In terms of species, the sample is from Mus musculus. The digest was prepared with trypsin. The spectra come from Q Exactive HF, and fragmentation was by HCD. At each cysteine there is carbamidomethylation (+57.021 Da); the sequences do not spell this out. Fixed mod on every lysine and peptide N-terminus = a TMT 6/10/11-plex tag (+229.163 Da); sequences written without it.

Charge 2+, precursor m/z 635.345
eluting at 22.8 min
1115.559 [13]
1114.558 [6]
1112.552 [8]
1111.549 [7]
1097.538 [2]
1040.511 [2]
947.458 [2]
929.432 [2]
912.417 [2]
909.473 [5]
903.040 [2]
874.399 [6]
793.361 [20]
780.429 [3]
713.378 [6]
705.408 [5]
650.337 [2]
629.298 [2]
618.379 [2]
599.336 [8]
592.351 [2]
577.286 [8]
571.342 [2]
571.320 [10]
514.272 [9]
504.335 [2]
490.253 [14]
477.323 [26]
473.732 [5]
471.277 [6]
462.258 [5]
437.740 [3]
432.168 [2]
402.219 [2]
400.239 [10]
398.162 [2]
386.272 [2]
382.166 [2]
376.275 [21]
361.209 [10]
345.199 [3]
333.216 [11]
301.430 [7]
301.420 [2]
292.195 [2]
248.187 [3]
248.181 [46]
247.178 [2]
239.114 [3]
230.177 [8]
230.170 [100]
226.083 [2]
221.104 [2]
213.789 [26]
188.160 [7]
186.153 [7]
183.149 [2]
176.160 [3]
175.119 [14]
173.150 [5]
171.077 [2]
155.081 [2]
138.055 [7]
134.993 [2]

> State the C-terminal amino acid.
Lysine (K).

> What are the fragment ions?
  376.275 y1
  477.323 y2
  592.351 y3
  780.429 y5
  909.473 y6
  361.209 b1
  490.253 b2
  577.286 b3
  793.361 b5
  333.216 a1
  462.258 a2
  230.170 intact tag

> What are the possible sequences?
MESTDTK (prob. 99%)

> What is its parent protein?
YTH domain-containing protein 1 (Ythdc1, E9Q5K9), residues 52 to 58.

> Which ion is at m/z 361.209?
The signal at m/z 361.209 corresponds to b1, namely the first residue (M), charge 1+.

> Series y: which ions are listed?
y1, y2, y3, y5 and y6.